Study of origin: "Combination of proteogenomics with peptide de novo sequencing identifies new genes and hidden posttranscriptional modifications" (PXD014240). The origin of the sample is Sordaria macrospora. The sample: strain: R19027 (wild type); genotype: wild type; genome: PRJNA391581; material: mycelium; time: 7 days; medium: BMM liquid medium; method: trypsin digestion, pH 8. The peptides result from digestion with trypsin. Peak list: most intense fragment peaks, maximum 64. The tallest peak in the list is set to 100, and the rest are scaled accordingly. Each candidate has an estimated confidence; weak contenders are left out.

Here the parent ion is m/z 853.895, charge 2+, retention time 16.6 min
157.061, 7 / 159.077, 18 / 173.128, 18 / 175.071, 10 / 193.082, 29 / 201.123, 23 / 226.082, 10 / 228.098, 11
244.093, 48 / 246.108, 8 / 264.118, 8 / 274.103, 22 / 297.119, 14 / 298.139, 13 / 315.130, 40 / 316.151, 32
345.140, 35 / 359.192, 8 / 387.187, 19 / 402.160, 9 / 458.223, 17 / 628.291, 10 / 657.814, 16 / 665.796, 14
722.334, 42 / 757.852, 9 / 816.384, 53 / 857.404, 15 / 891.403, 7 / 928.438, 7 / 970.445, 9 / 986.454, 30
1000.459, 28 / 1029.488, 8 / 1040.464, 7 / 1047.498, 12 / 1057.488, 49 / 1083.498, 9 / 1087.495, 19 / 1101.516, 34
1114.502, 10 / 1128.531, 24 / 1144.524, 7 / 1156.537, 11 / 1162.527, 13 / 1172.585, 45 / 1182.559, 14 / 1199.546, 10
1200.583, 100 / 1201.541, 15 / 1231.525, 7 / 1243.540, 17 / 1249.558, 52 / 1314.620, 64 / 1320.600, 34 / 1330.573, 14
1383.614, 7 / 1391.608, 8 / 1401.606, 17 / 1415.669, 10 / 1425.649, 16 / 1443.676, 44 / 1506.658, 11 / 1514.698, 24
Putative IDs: {"ISDAASDRPSTVNEASS": "99%"}
Elemental formula: C67H111N21O31
Intensity explained: 77%
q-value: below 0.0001
Organism: Sordaria macrospora
Peptide ends: one end was not made by the enzyme
Order not fixed by the main ion series: I1-S2, P9-S10
Fragment matches:
* 159.077 = int. AS
* 173.128 = a2
* 175.071 = y2-H2O
* 193.082 = y2
* 201.123 = b2
* 226.082 = int. NE-H2O
* 244.093 = int. NE
* 246.108 = y3-H2O
* 264.118 = y3
* 274.103 = int. SDA
* 297.119 = int. NEA-H2O
* 298.139 = b3-H2O
* 315.130 = int. NEA
* 316.151 = b3
* 345.140 = int. SDAA
* 359.192 = a4
* 387.187 = b4
* 402.160 = int. NEAS
* 458.223 = b5
* 628.291 = int. PSTVNE
* 657.814 = b13^2
* 722.334 = b14^2
* 757.852 = b15^2
* 816.384 = b8
* 891.403 = y9
* 1000.459 = b10
* 1029.488 = y10-H2O
* 1047.498 = y10
* 1083.498 = b11-H2O
* 1101.516 = b11
* 1144.524 = y11-H2O
* 1162.527 = y11
* 1172.585 = a12
* 1182.559 = b12-H2O
* 1200.583 = b12
* 1249.558 = y12
* 1314.620 = b13
* 1320.600 = y13
* 1415.669 = a14
* 1425.649 = b14-H2O
* 1443.676 = b14
* 1506.658 = y15
* 1514.698 = b15